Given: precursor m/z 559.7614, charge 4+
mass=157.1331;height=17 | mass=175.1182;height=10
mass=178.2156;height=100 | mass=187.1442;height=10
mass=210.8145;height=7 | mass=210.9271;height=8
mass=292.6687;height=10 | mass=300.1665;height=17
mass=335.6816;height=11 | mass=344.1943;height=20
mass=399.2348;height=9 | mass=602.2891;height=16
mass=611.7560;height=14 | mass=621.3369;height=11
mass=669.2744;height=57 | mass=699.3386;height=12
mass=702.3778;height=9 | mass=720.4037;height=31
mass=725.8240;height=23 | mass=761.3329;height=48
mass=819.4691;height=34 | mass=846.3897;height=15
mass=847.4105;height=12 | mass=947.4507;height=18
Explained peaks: 175.1182 y1+, 699.3386 y5+, 846.3897 y6+, 947.4507 y7+, 611.7560 y9++, 669.2744 y10++, 725.8240 y11++, 761.3329 y12++, 602.2891 b5+, 300.1665 GK(gg) internal
Candidates, best first:
* SGK(gg)QSIAIDDC(cam)TFHQC(cam)VR | firm, 99%
PTMs: a diglycine remnant of ubiquitin on K3, carbamidomethylation on C11 and carbamidomethylation on C16
Monoisotopic mass: 2235.0161 Da
Precursor error: +0.2 ppm
Explained intensity: 44%
Bond coverage: 9 of 17
Protein match: AP-2 complex subunit mu (AP2M1, Q96CW1)
Protein positions: 236-253
Protein's organism: Homo sapiens

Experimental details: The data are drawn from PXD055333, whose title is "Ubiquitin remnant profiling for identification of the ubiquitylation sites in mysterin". The sample is from Homo sapiens. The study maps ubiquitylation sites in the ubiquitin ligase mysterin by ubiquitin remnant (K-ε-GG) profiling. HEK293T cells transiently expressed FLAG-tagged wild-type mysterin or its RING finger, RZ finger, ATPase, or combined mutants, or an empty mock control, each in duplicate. Sample conditions: strain: HEK293T; material: cells; genotype: mysterin RZ finger mutant (H4509A) overexpression; extract: K-ε-GG ubiquitin remnant peptide enrichment. Protease: trypsin. The spectra come from Orbitrap Fusion Lumos, and fragmentation was by HCD.